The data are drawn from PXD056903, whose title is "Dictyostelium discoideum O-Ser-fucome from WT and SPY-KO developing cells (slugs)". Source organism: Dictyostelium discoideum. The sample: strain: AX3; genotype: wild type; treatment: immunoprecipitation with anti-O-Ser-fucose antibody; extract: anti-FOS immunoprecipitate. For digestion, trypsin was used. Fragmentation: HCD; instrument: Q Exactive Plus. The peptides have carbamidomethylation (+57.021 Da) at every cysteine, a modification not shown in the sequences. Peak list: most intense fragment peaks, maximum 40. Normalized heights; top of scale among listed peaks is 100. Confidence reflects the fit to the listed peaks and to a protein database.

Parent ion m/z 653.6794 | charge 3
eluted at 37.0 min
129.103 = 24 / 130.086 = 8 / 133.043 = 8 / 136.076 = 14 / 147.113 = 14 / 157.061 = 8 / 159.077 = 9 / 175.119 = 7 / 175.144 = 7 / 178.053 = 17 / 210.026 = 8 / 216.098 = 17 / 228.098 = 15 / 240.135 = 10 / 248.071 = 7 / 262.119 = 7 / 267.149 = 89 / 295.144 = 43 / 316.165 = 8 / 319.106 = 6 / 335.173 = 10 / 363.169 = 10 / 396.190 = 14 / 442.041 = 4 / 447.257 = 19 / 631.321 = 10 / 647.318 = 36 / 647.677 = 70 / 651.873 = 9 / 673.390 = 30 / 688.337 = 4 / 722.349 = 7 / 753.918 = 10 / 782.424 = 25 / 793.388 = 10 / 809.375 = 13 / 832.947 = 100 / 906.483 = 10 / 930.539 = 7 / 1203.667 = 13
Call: FFTGGFVSSVEKPTNTLK [99%]
Modifications: none
Chemical formula: C91H139N21O27
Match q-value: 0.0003
Protein's organism: Dictyostelium discoideum
Measured neutral mass: 1958.016 Da
Residues the ladder does not order: G5-F6, S8-V10, E11-K12, P13-L17
Interpreted peaks:
  832.947 y_16++
  267.149 a_2+
  647.677 precursor-H2O+++
  295.144 b_2+
  673.390 y_6+
  782.424 y_15++
  129.103 y_1-H2O+
  216.098 int(TN)
  396.190 b_3+
  147.113 y_1+
  1203.667 y_11+
  906.483 y_17++
  753.918 y_14++
  363.169 int(FTGG)
  159.077 int(TG)
  651.873 y_12++
  130.086 y_1-NH3+
  930.539 y_8+
  262.119 int(GGF)